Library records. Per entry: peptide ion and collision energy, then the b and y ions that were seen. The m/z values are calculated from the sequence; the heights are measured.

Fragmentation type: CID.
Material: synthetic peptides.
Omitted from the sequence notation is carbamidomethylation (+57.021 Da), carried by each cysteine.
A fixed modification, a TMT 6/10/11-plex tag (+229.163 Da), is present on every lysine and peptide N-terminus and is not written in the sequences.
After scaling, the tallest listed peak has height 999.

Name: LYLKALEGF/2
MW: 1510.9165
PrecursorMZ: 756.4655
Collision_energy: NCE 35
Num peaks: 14
343.254 100 b1
488.833 170 b4++
506.318 80 b2
524.352 270 b5++
580.894 410 b6++
619.402 50 b3
645.415 999 b7++
673.926 180 b8++
893.529 80 y6
976.660 20 b4
1006.613 80 y7
1047.697 10 b5
1160.781 10 b6
1169.677 140 y8

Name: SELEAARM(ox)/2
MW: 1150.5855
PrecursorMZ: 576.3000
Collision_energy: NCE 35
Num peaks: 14
317.202 105 b1
393.191 35 y3
418.203 53 y7++
446.245 421 b2
464.229 386 y4
493.777 841 b7++
559.329 228 b3
593.271 53 y5
688.371 999 b4
706.355 228 y6
759.409 333 b5
830.446 333 b6
835.398 70 y7
986.547 18 b7

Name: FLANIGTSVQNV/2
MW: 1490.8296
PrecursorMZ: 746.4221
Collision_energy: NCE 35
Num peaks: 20
232.129 80 y2
360.188 300 y3
377.239 50 b1
459.256 80 y4
490.323 130 b2
546.288 210 y5
561.360 220 b3
647.336 90 y6
675.403 300 b4
704.357 589 y7
788.487 999 b5
817.441 180 y8
845.508 160 b6
931.484 140 y9
946.556 539 b7
1002.521 80 y10
1033.588 240 b8
1115.605 140 y11
1132.656 959 b9
1260.715 410 b10